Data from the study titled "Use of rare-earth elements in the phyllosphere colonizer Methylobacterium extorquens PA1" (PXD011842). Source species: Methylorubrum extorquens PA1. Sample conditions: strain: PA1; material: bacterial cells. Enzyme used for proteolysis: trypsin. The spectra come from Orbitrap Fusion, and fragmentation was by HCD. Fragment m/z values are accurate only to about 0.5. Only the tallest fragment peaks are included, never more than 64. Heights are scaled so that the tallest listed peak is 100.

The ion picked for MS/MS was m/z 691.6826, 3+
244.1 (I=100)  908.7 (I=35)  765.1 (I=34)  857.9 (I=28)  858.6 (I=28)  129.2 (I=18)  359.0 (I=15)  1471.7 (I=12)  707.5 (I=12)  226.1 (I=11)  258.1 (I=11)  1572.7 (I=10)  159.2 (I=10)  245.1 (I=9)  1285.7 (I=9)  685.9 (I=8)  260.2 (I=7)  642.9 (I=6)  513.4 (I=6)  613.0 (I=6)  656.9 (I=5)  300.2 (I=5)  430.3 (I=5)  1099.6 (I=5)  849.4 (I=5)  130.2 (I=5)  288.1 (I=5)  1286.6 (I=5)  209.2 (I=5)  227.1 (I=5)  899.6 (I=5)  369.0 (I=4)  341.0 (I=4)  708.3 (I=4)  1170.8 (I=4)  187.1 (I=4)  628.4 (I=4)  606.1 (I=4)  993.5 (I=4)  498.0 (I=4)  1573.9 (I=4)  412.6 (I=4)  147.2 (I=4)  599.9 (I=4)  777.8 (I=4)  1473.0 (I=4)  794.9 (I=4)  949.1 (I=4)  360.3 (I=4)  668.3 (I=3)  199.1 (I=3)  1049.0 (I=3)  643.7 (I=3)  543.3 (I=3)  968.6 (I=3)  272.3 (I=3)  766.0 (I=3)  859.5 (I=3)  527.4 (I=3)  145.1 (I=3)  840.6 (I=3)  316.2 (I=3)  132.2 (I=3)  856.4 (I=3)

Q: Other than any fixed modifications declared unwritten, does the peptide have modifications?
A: No, nothing to report.

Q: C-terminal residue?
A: It is lysine (K).

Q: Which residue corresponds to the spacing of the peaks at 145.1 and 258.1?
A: They sit 113.0 apart, and that matches leucine or isoleucine (L/I) (residue mass 113.1).

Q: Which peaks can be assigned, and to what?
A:
y1+: 147.2
y2+: 244.1
y4+: 430.3
y5+: 543.3
y5++: 272.3
y9+: 1099.6
y11++: 642.9
y12++: 707.5
y13++: 765.1
y15++: 908.7
y17++: 993.5
b2+: 145.1
b3+: 258.1
y2-H2O+: 226.1
y8-H2O+: 968.6
y3+ or b4+: 359.0
y14++ or b15++: 857.9
immonium W: 159.2

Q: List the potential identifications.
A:
1) SGLTWDEANLKEWLADPK | 0.99

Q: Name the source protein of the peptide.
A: C-type cytochrome (cycA, A0A1S1P5L5), residues 73 to 90.

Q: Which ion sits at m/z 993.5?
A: The m/z 993.5 peak is y17++, meaning the last 17 residues (GLTWDEANLKEWLADPK), charge 2+.

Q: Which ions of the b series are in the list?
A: b2 and b3.

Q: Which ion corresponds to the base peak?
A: The peak at m/z 244.1 is y2+: the last 2 residues (PK), charge 1+.